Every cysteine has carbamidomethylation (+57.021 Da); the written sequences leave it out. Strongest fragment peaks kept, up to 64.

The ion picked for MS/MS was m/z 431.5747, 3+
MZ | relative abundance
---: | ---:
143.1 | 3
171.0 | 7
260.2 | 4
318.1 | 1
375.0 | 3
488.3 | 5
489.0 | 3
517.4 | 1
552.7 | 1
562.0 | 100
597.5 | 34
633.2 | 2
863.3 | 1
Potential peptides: {"VAFLTKEDELK": 0.99}
Mods: none
Monoisotopic mass: 1291.7024 Da
Precursor mass error: -0.1 ppm
Intensity explained: 96%
Bonds covered: 5 of 10
Measured neutral mass: 1291.702 Da
Residues the ladder does not order: L4-K6, E7-E9, L10-K11
Peak annotations:
y9++	562.0
y10++	597.5
b2	171.0
y8++	488.3
y2	260.2
a2	143.1
y9+++	375.0
y5	633.2
b3	318.1

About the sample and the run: The sample: run type: standard; material: synthetic tryptic peptide pool. Instrument: Orbitrap Fusion ETD; fragmentation: CID. Expect fragment mass errors of up to 0.5 m/z. Material: synthetic peptides.